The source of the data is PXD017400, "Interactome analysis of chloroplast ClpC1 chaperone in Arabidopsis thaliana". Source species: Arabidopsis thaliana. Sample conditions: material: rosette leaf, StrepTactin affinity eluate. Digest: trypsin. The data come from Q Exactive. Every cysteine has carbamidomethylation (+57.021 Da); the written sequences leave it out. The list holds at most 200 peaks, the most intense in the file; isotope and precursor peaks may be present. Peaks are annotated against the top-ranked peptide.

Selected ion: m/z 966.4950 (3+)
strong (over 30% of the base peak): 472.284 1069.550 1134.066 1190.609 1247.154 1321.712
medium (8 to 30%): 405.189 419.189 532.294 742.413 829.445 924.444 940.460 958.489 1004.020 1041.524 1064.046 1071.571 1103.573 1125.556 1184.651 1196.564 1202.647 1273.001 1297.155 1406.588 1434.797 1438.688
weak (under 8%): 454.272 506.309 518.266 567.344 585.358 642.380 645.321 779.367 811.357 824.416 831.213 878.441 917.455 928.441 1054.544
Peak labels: {"742.41": "y7+", "829.45": "y8+ +S", "958.49": "y9+ +E", "1071.57": "y10+ +L", "1184.65": "y11+ +L", "1321.71": "y12+ +H", "1434.80": "y13+ +L", "1004.02": "y18++", "1069.55": "y19++ +M", "1134.07": "y20++ +E", "1190.61": "y21++ +L", "1247.15": "y22++ +L", "518.27": "b5+", "1054.54": "y10-NH3+", "1125.56": "y20-NH3++"}
ID: VTGM[+15.9949]LLEMDQTEVLHLLESPEALNAK
Reliability: 0.90
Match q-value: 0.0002; Order not shown by the fragments: V1-M4, D9-V13, P20-K26